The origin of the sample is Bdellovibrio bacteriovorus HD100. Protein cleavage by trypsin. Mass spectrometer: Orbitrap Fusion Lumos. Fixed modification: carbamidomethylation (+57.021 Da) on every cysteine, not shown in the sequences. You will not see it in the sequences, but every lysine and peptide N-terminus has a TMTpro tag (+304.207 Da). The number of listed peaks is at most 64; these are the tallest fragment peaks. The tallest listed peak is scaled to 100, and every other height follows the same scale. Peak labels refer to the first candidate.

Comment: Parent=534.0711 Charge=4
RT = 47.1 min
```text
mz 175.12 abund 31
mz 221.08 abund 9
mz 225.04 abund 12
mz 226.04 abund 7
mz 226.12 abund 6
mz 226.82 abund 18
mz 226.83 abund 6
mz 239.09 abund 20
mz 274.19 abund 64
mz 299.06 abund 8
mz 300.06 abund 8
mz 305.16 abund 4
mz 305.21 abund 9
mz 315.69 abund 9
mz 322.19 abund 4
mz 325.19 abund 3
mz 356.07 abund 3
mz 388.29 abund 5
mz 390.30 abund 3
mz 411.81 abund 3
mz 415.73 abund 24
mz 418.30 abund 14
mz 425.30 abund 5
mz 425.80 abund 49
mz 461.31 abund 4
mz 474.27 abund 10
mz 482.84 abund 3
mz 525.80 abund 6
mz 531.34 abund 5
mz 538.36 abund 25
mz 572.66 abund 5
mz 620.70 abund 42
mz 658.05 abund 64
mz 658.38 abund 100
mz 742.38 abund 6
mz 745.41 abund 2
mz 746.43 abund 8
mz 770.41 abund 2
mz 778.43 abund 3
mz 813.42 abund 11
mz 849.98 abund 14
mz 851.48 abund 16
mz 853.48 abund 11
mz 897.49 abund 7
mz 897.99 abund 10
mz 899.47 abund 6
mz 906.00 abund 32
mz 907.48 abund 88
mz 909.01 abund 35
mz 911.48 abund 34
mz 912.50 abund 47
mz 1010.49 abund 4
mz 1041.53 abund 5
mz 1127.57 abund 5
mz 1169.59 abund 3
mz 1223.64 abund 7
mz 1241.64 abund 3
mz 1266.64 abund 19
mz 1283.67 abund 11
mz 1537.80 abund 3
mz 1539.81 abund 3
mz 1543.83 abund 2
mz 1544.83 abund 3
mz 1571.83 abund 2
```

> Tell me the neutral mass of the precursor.
First m/z − 1.00728, then × 4: 2132.255 Da.

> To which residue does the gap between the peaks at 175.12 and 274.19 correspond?
It works out to 99.07, which fits valine (V) (residue mass 99.07).

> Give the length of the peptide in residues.
13 residues long.

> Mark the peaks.
175.12 y1 | 274.19 y2 | 305.21 whole tag | 315.69 y5++ | 325.19 int. PQV | 390.30 a1 | 415.73 y7++ | 418.30 b1 | 425.80 b2++ | 474.27 y4 | 538.36 b4++ | 572.66 y12+++ | 620.70 b11+++ | 742.38 y6-NH3 | 813.42 y7-NH3 | 849.98 y12-NH3++ | 1041.53 y9-NH3 | 1169.59 y10-NH3 | 1266.64 y11-NH3 | 1283.67 y11

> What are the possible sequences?
IKPQVEAERAEVR
Conf.: 99%

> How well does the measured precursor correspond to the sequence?
Calc. m/z 534.0713, error -0.5 ppm.

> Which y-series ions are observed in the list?
y1, y2, y4, y5, y7, y11 and y12.